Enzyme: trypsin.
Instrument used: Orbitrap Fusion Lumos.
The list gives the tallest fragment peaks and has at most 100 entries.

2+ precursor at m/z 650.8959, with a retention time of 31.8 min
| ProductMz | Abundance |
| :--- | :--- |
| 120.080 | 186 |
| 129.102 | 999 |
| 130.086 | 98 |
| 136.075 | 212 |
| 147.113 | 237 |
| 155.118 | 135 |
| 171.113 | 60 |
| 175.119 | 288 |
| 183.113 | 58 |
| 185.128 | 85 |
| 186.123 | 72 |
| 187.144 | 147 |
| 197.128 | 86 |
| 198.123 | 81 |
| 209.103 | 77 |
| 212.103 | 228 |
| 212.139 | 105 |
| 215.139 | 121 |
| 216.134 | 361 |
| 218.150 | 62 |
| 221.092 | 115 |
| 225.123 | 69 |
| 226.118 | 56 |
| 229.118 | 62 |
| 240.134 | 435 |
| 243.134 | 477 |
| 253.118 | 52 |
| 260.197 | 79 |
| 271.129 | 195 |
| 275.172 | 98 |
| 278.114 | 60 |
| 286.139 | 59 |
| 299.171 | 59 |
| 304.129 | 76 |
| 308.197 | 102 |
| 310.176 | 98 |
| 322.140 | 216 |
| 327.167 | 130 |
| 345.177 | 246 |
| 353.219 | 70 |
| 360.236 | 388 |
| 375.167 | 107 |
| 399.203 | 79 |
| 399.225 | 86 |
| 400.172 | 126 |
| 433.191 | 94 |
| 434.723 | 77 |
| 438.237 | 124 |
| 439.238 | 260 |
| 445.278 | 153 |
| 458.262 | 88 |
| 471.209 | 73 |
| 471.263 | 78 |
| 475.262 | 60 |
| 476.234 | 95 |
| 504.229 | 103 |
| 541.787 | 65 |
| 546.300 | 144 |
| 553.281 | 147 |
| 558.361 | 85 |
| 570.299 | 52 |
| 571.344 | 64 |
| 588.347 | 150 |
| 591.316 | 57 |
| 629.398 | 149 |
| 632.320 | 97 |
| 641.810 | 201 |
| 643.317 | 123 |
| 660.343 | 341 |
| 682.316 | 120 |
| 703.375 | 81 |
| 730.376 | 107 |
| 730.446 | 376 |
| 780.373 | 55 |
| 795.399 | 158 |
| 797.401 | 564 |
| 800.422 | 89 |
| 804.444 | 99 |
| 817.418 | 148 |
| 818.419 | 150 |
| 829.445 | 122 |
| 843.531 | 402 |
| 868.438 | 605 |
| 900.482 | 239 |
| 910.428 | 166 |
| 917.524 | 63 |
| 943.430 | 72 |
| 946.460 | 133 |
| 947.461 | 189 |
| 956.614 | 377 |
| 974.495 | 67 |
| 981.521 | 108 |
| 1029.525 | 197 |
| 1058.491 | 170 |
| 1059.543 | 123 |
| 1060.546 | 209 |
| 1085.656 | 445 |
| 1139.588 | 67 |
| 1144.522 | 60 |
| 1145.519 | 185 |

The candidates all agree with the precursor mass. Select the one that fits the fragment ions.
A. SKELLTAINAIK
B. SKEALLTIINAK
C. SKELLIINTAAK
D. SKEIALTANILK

Which one? A, SKELLTAINAIK. Match counts for b and y ions: 13 for A, 8 for B, 10 for C and 9 for D.

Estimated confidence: very strong
Peak labels: [(129.102, "y(1)-H2O+"), (130.086, "y(1)-NH3+"), (147.113, "y(1)+"), (198.123, "b(2)-H2O+"), (216.134, "b(2)+"), (260.197, "y(2)+"), (299.171, "int AIN"), (327.167, "b(3)-H2O+"), (345.177, "b(3)+"), (445.278, "y(4)+"), (458.262, "b(4)+"), (558.361, "y(5)+"), (571.344, "b(5)+"), (629.398, "y(6)+"), (730.446, "y(7)+"), (843.531, "y(8)+"), (956.614, "y(9)+"), (1085.656, "y(10)+")]